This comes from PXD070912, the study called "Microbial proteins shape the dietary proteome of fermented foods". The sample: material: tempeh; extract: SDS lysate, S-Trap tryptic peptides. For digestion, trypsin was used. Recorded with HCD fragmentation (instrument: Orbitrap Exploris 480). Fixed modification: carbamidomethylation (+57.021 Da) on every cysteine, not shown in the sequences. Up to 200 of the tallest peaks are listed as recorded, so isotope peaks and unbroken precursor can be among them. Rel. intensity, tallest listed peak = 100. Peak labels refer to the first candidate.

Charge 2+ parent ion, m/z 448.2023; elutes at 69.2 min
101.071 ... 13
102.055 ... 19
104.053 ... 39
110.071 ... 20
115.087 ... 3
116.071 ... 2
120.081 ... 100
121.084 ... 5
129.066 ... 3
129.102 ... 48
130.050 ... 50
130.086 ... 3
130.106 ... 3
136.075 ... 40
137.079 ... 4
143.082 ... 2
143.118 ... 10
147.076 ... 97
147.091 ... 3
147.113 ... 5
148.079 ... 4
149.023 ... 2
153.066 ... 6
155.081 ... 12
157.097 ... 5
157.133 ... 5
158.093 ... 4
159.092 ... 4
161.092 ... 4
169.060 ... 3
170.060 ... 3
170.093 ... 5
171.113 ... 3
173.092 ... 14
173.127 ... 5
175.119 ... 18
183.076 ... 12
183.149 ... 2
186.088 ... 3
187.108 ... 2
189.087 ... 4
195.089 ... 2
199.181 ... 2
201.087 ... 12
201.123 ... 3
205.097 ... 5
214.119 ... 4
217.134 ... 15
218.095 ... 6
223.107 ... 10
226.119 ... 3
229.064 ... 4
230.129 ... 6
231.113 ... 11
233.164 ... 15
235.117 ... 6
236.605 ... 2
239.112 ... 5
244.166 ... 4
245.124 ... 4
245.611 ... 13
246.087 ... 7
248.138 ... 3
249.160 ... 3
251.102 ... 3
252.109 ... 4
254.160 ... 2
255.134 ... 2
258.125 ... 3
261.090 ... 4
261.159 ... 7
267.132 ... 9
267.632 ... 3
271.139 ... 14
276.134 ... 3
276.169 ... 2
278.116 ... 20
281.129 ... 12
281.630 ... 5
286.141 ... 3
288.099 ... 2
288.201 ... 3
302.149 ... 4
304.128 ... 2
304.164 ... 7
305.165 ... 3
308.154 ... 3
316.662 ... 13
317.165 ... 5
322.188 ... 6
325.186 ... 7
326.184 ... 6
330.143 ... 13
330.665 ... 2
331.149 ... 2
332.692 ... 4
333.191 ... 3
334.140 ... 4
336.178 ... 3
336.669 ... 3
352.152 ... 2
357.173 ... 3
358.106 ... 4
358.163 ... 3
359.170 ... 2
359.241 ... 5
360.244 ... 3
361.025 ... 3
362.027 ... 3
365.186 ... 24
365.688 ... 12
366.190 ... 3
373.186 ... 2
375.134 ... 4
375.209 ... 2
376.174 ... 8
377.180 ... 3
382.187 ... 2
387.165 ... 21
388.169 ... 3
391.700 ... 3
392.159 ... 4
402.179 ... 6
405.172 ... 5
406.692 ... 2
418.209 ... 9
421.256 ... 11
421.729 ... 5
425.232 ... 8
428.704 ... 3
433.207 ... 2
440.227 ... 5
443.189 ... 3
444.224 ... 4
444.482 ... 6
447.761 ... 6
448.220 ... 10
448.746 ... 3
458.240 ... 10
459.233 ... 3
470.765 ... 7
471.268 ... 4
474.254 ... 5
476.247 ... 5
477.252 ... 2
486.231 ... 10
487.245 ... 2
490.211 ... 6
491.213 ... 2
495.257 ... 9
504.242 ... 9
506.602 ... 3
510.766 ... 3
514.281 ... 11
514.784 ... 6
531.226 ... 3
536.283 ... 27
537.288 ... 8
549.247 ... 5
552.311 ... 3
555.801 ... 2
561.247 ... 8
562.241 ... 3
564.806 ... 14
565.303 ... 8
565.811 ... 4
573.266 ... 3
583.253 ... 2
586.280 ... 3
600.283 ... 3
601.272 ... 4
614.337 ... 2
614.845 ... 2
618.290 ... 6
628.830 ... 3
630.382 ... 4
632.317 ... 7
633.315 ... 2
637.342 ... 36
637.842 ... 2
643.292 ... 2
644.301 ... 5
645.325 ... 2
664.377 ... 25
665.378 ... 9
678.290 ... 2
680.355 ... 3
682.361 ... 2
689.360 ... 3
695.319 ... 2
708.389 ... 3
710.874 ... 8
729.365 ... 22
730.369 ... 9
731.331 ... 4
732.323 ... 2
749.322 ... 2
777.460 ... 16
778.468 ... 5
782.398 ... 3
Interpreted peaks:
101.07 → immonium Q
102.06 → a1+
104.05 → immonium M
120.08 → immonium F
121.08 → immonium F iso1
129.07 → y1-H2O+
130.05 → y1-NH3+
147.08 → y1+
148.08 → y1+ iso1
173.09 → a2+
183.08 → b2-H2O+
201.09 → b2+
261.09 → y2-NH3+
271.14 → int GVN
276.13 → int AFG
278.12 → y2+
304.16 → int FGV
305.17 → int FGV iso1
330.14 → b3-H2O+
331.15 → b3-H2O+ iso1
375.13 → y3-NH3+
377.18 → a4+
387.17 → b4-H2O+
388.17 → b4-H2O+ iso1
392.16 → y3+
402.18 → int GVNM
405.17 → b4+
418.21 → int FGVN
476.25 → a5+
477.25 → a5+ iso1
486.23 → b5-H2O+
504.24 → b5+
531.23 → y5-NH3+
600.28 → b6-H2O+
618.29 → b6+
678.29 → y6-NH3+
695.32 → y6+
749.32 → b7+
Matches:
1. EAFGVNMQ, 95%
PTMs: none | Formula: C38H58N10O13S | Monoisotopic mass: 894.3906 Da | Bond coverage: 5 of 7 | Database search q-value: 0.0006 | Termini: one end was not made by the enzyme